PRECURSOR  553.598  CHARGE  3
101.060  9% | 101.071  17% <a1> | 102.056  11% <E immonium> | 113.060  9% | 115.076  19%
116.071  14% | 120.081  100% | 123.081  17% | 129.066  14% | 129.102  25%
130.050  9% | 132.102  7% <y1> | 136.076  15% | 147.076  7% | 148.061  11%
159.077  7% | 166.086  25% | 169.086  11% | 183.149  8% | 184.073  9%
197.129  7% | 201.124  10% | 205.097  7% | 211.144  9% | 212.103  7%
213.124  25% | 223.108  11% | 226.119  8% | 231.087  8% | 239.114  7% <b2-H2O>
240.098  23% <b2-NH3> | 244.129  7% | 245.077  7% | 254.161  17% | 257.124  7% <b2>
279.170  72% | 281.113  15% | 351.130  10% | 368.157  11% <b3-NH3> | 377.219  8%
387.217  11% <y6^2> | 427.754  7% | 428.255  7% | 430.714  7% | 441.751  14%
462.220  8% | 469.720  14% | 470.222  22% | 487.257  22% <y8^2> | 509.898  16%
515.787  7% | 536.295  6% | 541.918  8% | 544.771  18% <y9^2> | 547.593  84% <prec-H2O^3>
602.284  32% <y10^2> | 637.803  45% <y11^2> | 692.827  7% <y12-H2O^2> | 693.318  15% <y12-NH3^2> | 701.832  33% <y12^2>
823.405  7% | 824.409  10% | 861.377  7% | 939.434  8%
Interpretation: QQQADDAEERAERL
Match confidence: high, 99%
Alternatives: none
PTMs: none
Elemental formula: C65H107N23O28
Monoisotopic mass: 1657.7656 Da
Backbone bonds with an ion: 7 of 13
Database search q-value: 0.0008
From protein: Tropomyosin 3, related sequence 7 (Tpm3-rs7, D3Z2H9)
Location: 18-31
Protein's organism: Mus musculus

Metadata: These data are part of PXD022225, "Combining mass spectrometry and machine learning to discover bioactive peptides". Species sampled: Mus musculus. Heat-stabilized tissue extracted with 0.5% acetic acid or 6 M urea, 10 kDa MWCO filtration, C8 StageTips, no reduction/alkylation; nano-LC C18 160 min gradient on Q Exactive/QE HF, top6 HCD DDA. The sample: material: brain; strain: C57BL/KS; genotype: Lepr db/+; health: lean control; time: age 15 weeks. No enzymatic digestion preceded the measurement of these peptides. MS2 fragmentation method: HCD.